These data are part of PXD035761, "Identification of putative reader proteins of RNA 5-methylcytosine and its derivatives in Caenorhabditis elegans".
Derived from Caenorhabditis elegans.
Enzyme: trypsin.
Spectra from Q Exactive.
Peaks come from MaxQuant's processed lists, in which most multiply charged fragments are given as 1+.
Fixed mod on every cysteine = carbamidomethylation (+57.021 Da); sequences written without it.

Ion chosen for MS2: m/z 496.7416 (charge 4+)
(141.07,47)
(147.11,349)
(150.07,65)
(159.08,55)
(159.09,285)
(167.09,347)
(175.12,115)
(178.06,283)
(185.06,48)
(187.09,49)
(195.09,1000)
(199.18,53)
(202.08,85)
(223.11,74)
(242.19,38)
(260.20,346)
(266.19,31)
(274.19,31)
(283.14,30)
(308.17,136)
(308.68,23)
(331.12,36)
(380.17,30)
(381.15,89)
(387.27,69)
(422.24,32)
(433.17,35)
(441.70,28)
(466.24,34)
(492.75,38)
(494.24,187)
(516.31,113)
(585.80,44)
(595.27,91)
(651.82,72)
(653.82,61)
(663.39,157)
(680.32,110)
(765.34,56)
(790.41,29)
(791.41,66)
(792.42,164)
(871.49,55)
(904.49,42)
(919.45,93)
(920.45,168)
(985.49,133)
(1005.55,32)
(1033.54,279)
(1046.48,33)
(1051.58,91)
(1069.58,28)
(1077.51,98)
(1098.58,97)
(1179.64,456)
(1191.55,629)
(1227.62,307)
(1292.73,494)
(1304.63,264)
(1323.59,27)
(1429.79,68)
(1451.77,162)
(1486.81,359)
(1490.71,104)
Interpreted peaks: 175.12 (y1 +R), 1077.51 (y8), 1191.55 (y9 +N), 1304.63 (y10 +L), 1490.71 (y11 +W), 195.09 (b2 +HG), 381.15 (b4 +N(deam)A), 494.24 (b5 +L), 680.32 (b6 +W), 167.09 (a2), 466.24 (a5), 159.09 (imm W)
Top candidate: HGN(deam)ALWLNERECSIQR
Match confidence: likely